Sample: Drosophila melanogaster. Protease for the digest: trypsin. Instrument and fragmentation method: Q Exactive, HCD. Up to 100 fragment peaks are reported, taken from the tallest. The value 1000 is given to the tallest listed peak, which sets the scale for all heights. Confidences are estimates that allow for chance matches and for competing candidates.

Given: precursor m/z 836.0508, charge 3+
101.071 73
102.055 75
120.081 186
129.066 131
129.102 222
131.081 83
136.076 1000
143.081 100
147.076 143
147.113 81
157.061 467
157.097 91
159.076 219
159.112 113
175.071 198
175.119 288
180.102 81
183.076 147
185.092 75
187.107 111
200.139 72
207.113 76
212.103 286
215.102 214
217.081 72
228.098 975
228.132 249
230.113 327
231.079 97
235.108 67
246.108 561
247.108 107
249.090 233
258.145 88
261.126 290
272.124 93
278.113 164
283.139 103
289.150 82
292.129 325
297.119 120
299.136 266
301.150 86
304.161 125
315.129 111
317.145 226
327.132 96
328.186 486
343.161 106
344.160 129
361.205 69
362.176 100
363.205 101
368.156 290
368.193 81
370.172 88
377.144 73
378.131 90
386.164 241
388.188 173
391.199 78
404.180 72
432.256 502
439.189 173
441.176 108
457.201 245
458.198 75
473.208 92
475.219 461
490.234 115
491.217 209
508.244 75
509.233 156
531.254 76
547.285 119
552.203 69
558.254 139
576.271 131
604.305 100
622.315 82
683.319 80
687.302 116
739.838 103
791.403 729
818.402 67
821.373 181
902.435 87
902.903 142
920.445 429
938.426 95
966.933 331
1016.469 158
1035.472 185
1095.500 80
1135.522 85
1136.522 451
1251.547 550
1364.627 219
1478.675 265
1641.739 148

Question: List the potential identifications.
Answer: SSAASAVGAYYNLDTDEPFDKER
ID confidence: 99%
Also possible: none

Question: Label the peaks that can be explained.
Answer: 101.071 -> int. GA-28 | 102.055 -> immonium E | 120.081 -> immonium F | 129.066 -> int. GA | 129.102 -> int. VG-28 | 131.081 -> int. SA-28 | 136.076 -> immonium Y | 143.081 -> int. AA | 147.076 -> a2 | 157.061 -> b2-18 | 157.097 -> int. VG | 159.076 -> int. SA | 175.071 -> b2 | 175.119 -> y1 | 200.139 -> int. NL-28 | 207.113 -> int. AY-28 | 212.103 -> int. SAA-18 | 217.081 -> int. DT | 228.098 -> b3-18 | 228.132 -> int. NL | 230.113 -> int. SAA | 235.108 -> int. AY | 246.108 -> b3 | 258.145 -> int. KE | 278.113 -> int. YN | 289.150 -> a4 | 292.129 -> int. GAY | 299.136 -> b4-18 | 301.150 -> int. AASA | 304.161 -> y2 | 317.145 -> b4 | 327.132 -> int. YY | 343.161 -> int. NLD | 386.164 -> b5-18 | 391.199 -> int. YNL | 404.180 -> b5 | 432.256 -> y3 | 441.176 -> int. YYN | 457.201 -> b6-18 | 475.219 -> b6 | 509.233 -> y8-18^2+ | 547.285 -> y4 | 739.838 -> y12^2+ | 791.403 -> y6 | 821.373 -> y13^2+ | 902.435 -> y7-18 | 902.903 -> y14^2+ | 920.445 -> y7 | 938.426 -> y15^2+ | 966.933 -> y16^2+ | 1016.469 -> y17^2+ | 1035.472 -> y8 | 1095.500 -> y19^2+ | 1136.522 -> y9 | 1251.547 -> y10 | 1364.627 -> y11 | 1478.675 -> y12 | 1641.739 -> y13

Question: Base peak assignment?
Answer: It is immonium Y at m/z 136.076: the immonium ion of tyrosine.

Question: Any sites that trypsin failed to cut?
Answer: The number of missed sites is 1: after K21.

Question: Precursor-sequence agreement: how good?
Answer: The deviation from the calculated m/z of 836.0505 is +0.4 ppm.